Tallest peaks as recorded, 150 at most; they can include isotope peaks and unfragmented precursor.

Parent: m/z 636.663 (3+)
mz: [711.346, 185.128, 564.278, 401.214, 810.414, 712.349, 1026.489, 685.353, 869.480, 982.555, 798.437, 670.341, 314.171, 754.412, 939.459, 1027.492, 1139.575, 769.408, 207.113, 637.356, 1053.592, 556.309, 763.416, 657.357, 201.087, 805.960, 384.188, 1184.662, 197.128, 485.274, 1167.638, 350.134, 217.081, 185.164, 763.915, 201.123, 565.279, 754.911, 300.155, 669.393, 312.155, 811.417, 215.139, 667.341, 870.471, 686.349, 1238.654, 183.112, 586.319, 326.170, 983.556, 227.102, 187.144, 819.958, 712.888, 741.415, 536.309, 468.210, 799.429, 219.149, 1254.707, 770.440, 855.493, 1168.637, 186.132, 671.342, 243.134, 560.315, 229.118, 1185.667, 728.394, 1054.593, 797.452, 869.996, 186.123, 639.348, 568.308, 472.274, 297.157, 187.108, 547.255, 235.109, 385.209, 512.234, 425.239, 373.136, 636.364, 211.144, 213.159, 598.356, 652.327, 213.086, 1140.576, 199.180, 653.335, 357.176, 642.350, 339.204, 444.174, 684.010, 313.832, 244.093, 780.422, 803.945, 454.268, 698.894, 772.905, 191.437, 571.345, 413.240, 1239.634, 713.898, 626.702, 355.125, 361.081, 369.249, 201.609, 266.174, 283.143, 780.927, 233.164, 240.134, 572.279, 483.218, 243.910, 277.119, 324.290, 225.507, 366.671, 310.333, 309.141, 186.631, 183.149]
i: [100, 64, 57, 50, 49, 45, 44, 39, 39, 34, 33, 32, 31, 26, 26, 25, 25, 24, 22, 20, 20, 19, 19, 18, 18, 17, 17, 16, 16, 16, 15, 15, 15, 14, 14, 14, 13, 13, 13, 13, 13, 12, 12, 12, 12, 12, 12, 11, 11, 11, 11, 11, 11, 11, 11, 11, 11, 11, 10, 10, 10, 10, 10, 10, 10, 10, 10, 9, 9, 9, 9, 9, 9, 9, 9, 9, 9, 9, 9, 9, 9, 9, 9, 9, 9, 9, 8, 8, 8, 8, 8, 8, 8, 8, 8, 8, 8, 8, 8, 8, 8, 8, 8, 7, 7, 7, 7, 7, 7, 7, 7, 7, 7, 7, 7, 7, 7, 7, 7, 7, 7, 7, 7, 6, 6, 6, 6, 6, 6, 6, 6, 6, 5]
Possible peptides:
- AEGDALLVLSEVFYPER, high, 99%
Modified residues: none
Theoretical neutral mass: 1906.9676 Da
Matched intensity: 35%
Bond coverage: 11 of 16
Organism: Chlorobaculum tepidum
Measured neutral mass: 1906.967 Da
Residues the ladder does not order: A1-E2, G3-D4, P15-R17
Fragment assignments: 711.346 [y5]; 564.278 [y4]; 401.214 [y3]; 810.414 [y6]; 712.349 [y5+i]; 1026.489 [y8]; 670.341 [b7]; 939.459 [y7]; 1027.492 [y8+i]; 1139.575 [y9]; 769.408 [b8]; 201.087 [b2]; 384.188 [y3-NH3]; 565.279 [y4+i]; 300.155 [int. DAL]; 811.417 [y6+i]; 1238.654 [y10]; 741.415 [a8]; 671.342 [b7+i]; 547.255 [y4-NH3]; 373.136 [b4]; 652.327 [b7-H2O]; 1140.576 [y9+i]; 357.176 [int. GDAL]; 642.350 [a7]; 444.174 [b5]; 244.093 [int. GDA]; 413.240 [int. DALL]; 355.125 [b4-H2O]

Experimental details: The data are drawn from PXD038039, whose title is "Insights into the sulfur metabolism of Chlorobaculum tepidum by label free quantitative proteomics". Species: Chlorobaculum tepidum TLS. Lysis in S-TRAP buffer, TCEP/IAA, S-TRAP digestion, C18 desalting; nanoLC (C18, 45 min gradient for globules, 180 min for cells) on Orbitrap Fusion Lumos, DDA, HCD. Digestion of the proteins employed trypsin. Fragmentation method: HCD.